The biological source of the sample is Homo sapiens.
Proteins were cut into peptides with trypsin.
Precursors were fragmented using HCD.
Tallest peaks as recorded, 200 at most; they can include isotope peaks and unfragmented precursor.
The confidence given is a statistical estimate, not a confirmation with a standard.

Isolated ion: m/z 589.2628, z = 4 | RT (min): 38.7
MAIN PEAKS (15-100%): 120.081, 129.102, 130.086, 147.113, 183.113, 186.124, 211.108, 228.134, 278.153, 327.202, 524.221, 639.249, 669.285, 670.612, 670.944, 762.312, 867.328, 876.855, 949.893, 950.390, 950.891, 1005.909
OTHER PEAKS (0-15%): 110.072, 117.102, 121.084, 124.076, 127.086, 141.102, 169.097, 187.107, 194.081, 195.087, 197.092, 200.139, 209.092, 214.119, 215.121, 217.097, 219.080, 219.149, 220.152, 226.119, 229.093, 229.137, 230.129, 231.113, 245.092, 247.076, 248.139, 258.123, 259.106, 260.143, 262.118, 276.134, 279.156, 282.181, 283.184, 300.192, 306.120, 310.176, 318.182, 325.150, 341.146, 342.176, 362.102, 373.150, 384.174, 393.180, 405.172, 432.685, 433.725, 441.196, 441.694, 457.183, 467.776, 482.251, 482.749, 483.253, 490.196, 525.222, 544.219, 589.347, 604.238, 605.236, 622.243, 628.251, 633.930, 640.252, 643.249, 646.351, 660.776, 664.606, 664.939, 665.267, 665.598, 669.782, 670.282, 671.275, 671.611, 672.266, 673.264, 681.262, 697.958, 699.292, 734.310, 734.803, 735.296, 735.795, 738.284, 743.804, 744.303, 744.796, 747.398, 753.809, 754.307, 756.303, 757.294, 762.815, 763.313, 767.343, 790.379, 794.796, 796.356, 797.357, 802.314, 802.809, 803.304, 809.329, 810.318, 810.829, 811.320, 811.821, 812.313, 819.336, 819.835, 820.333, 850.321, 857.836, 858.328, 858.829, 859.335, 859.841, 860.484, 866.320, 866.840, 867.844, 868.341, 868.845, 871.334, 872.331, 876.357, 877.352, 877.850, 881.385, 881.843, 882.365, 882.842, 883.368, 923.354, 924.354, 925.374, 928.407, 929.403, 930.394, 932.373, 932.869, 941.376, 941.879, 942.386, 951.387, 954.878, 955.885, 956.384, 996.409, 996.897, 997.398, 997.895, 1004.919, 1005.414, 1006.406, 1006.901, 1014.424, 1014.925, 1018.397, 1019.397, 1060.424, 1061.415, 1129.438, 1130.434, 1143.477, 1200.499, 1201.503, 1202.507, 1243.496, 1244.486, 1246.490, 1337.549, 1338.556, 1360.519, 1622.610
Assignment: INVQFNNGEHGFDNKDMDMK with an M+1 precursor
Reliability: 65%
Competing matches: INVQFNN[Deamidated]GEHGFDNKDMDMK (15%); INVQFN[Deamidated]NGEHGFDNKDMDMK (5%)
Source protein: Ectonucleotide pyrophosphatase/phosphodiesterase family member 7 (ENPP7, Q6UWV6)
Protein positions: 344-363
Protein's organism: Homo sapiens
Neutral mass: 2353.022 Da (M+1 peak)
Fragment matches (top candidate):
| m/z | ion |
|---|---|
| 110.07 | immonium H |
| 120.08 | immonium F |
| 121.08 | immonium F+i |
| 129.10 | y(1)-H2O |
| 130.09 | y(1)-NH3 |
| 147.11 | y(1) |
| 186.12 | int(NV-CO) |
| 195.09 | int(HG) |
| 197.09 | y(3)^2 |
| 200.14 | a(2) |
| 211.11 | b(2)-NH3 |
| 214.12 | int(NV) |
| 215.12 | int(NV)+i |
| 219.08 | int(DM-CO) |
| 228.13 | b(2) |
| 229.09 | int(NN) |
| 229.14 | b(2)+i |
| 247.08 | int(DM) |
| 248.14 | int(QF-CO) |
| 260.14 | y(2)-H2O |
| 262.12 | int(FN) |
| 276.13 | int(QF) |
| 278.15 | y(2) |
| 279.16 | y(2)+i |
| 310.18 | b(3)-NH3 |
| 327.20 | b(3) |
| 342.18 | int(NVQ) |
| 362.10 | int(DMD) |
| 384.17 | y(6)^2 |
| 393.18 | y(3) |
| 432.69 | y(7)-NH3^2 |
| 441.20 | y(7)^2 |
| 441.69 | y(7)^2+i |
| 457.18 | int(HGFD) |
| 490.20 | y(8)-NH3^2 |
| 524.22 | y(4) |
| 525.22 | y(4)+i |
| 639.25 | y(5) |
| 640.25 | y(5)+i |
| 660.78 | y(11)-NH3^2 |
| 669.29 | y(11)^2 |
| 669.78 | y(11)^2+i |
| 670.28 | y(11)^2+2i |
| 753.81 | y(13)-NH3^2 |
| 754.31 | y(13)-NH3^2+i |
| 762.31 | y(13)^2 |
| 762.82 | y(13)^2+i |
| 763.31 | y(13)^2+2i |
| 767.34 | y(6) |
| 819.34 | y(14)^2 |
| 819.84 | y(14)^2+i |
| 820.33 | y(14)^2+2i |
| 876.36 | y(15)^2 |
| 876.86 | y(15)^2+i |
| 877.35 | y(15)^2+2i |
| 877.85 | y(15)^2+3i |
| 881.39 | y(7) |
| 941.38 | y(16)-NH3^2 |
| 941.88 | y(16)-NH3^2+i |
| 942.39 | y(16)-NH3^2+2i |
| 949.89 | y(16)^2 |
| 950.39 | y(16)^2+i |
| 950.89 | y(16)^2+2i |
| 951.39 | y(16)^2+3i |
| 996.41 | y(8) |
| 1004.92 | y(17)-H2O^2 |
| 1005.41 | y(17)-NH3^2 |
| 1005.91 | y(17)-NH3^2+i |
| 1006.41 | y(17)-NH3^2+2i |
| 1006.90 | y(17)-NH3^2+3i |
| 1143.48 | y(9) |
| 1200.50 | y(10) |
| 1201.50 | y(10)+i |
| 1202.51 | y(10)+2i |
| 1337.55 | y(11) |
| 1338.56 | y(11)+i |